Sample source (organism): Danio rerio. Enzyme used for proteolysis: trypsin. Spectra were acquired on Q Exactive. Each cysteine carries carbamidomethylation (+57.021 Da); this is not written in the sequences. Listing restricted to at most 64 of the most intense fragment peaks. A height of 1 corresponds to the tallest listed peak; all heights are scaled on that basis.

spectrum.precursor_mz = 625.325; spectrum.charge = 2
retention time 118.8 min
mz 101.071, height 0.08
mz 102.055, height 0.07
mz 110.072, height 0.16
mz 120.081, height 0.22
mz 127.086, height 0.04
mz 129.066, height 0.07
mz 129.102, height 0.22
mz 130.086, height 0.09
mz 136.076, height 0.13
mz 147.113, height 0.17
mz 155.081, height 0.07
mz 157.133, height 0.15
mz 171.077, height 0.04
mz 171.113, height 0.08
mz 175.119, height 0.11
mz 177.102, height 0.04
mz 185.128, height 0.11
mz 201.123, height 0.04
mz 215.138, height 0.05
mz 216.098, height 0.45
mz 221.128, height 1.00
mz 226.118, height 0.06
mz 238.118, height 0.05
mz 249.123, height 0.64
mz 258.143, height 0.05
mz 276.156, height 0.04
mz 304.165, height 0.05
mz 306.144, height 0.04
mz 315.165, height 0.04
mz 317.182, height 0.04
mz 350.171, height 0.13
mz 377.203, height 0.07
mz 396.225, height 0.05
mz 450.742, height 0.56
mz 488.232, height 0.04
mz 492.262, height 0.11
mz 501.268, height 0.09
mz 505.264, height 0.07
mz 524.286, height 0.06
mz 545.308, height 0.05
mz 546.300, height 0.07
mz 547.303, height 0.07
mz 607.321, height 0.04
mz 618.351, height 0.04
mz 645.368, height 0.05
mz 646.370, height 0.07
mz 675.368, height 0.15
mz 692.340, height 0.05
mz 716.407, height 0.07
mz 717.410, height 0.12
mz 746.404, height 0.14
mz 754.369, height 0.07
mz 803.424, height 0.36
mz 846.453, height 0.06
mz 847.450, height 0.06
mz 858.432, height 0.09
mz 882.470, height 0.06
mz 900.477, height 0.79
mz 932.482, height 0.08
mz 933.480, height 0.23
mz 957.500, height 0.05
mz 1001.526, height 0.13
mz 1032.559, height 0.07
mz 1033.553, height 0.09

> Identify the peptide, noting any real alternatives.
TFTPGAGLQTEK
Reliability: confident

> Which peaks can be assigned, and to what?
imm(Q) at 101.071, imm(E) at 102.055, imm(F) at 120.081, PG-28 internal at 127.086, GA internal at 129.066, y1-18 at 129.102, y1-17 at 130.086, y1 at 147.113, PG internal at 155.081, GL internal at 171.113, a2 at 221.128, PGA internal at 226.118, b2 at 249.123, y2-18 at 258.143, y2 at 276.156, b3 at 350.171, y3 at 377.203, PGAGL internal at 396.225, y9^2 at 450.742, y4-17 at 488.232, y10-18^2 at 492.262, y10^2 at 501.268, y4 at 505.264, PGAGLQ internal at 524.286, y5 at 618.351, y6 at 675.368, y7 at 746.404, y8 at 803.424, y9-18 at 882.470, y9 at 900.477, y10 at 1001.526
Probably co-isolated: TNVSEAVANSVR, 2+, precursor 623.82. Ions: y1 at 175.119, b2 at 216.098, b3 at 315.165, y5 at 546.300, y6 at 645.368, y7 at 716.407, y9 at 932.482